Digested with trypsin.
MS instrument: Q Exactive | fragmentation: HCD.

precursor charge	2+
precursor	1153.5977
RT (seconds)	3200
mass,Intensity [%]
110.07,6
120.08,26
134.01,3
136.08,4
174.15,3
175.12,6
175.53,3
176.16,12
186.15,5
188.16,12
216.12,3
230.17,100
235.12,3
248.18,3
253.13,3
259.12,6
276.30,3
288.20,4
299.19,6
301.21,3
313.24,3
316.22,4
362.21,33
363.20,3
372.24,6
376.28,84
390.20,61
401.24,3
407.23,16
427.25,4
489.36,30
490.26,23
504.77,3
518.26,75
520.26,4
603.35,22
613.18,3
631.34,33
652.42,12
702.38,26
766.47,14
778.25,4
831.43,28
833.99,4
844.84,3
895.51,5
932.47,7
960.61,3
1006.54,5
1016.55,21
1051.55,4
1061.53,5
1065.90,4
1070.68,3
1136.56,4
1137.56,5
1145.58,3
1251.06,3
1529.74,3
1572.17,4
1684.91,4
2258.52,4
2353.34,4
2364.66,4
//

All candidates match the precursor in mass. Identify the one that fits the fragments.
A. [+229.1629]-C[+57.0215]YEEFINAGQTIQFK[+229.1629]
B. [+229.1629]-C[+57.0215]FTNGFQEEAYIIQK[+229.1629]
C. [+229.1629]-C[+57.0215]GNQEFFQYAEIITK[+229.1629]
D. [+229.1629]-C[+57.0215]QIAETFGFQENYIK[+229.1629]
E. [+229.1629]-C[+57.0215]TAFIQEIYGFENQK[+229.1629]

D, peptide [+229.1629]-C[+57.0215]QIAETFGFQENYIK[+229.1629]. Count the b and y ions that match: 2 for A, 2 for B, 2 for C, 12 for D and 2 for E.

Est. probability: 0.99
Fragment ions: [(376.28, "y_1"), (489.36, "y_2"), (652.42, "y_3"), (766.47, "y_4"), (895.51, "y_5"), (390.20, "b_1"), (518.26, "b_2"), (631.34, "b_3"), (702.38, "b_4"), (831.43, "b_5"), (932.47, "b_6"), (1136.56, "b_8"), (1006.54, "y_6-NH3"), (1061.53, "b_7-H2O"), (362.21, "a_1"), (490.26, "a_2"), (603.35, "a_3"), (120.08, "Imm-F"), (136.08, "Imm-Y"), (230.17, "cleaved tag")]